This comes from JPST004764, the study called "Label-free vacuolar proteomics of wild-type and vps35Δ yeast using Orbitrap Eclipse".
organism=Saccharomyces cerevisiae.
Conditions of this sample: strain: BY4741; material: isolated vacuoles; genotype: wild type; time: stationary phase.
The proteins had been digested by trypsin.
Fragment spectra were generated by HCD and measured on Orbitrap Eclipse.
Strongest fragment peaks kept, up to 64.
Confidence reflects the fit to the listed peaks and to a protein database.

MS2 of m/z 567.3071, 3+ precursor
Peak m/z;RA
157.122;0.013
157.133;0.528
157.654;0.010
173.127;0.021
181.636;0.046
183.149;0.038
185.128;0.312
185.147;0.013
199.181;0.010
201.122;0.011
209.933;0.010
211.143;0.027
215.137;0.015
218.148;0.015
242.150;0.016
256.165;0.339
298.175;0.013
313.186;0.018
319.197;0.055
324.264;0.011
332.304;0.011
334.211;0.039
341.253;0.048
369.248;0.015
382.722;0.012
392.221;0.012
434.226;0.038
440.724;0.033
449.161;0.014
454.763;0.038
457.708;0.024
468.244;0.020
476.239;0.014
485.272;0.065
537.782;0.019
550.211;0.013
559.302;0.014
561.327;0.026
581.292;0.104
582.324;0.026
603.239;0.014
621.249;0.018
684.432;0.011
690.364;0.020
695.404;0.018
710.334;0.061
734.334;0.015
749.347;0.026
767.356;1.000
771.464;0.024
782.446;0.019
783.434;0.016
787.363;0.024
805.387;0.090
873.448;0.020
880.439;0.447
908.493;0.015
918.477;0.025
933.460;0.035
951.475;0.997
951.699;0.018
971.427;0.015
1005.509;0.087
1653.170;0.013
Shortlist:
- KIDQPISIDETELAK	fairly high
Molecular formula: C74H126N18O27
Cleavages seen: 8 of 14
Taxon: Saccharomyces cerevisiae
Peptide ends: one end was not made by the enzyme
Residues the ladder does not order: K1-Q4, T11-L13, A14-K15
Assignments: {"y(7)": 805.387, "y(9)": 1005.509, "b(4)": 485.272, "b(5)": 582.324, "y(5)": 561.327, "y(8)": 918.477, "b(4)-NH3": 468.244, "y(6)": 690.364, "b(7)": 782.446, "b(6)": 695.404, "y(2)": 218.148, "b(7)-H2O++": 382.722, "y(2)-NH3": 201.122}